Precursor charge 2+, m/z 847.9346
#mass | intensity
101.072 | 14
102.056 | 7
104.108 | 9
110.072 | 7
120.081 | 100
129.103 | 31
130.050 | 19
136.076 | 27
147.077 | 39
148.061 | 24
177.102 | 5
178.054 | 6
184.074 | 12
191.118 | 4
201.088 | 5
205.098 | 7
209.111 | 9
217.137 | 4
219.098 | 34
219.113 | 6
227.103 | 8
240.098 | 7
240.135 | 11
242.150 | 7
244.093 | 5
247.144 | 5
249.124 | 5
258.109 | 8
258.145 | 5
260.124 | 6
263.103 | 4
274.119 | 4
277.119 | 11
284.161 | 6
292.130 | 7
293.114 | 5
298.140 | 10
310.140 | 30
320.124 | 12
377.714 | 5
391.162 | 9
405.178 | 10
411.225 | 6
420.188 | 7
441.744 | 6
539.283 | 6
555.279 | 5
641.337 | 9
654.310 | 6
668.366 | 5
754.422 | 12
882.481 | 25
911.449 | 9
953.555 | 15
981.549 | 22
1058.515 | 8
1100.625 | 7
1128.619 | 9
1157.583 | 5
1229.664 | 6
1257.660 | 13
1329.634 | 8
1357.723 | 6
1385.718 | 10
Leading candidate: [+42.0106]-SQRQVLQVFEQYQ
Certainty: 0.99
Close rivals: none
Mods: acetylation on the N-terminus
Calculated mass: 1693.8424 Da
Precursor error: +7.2 ppm
Intensity explained: 60%
Cleavages seen: 10 of 12
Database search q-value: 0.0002
Order not shown by the fragments: R3-V5
Explained peaks: 120.081 F immonium, 147.077 y1, 310.140 y2, 136.076 Y immonium, 882.481 b7, 981.549 b8, 130.050 b1, 953.555 a8, 101.072 Q immonium, 1257.660 b10, 754.422 b6, 277.119 internal FE, 1385.718 b11, 405.178 internal FEQ, 1128.619 b9, 641.337 b5, 258.109 b2, 1100.625 a9, 292.130 y2-H2O, 102.056 a1, 242.150 internal LQ, 420.188 y3-H2O, 240.098 b2-H2O, 1357.723 a11, 441.744 b7++, 1229.664 a10, 247.144 internal VF, 249.124 internal FE-CO, 377.714 b6++, 293.114 y2-NH3

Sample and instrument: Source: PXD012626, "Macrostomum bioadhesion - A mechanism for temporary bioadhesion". The origin of the sample is Macrostomum lignano. Experimental condition: strain: DV1; material: tail tissue; extract: deglycosylated. enzyme=Lys-N. Recorded with HCD fragmentation (instrument: Q Exactive).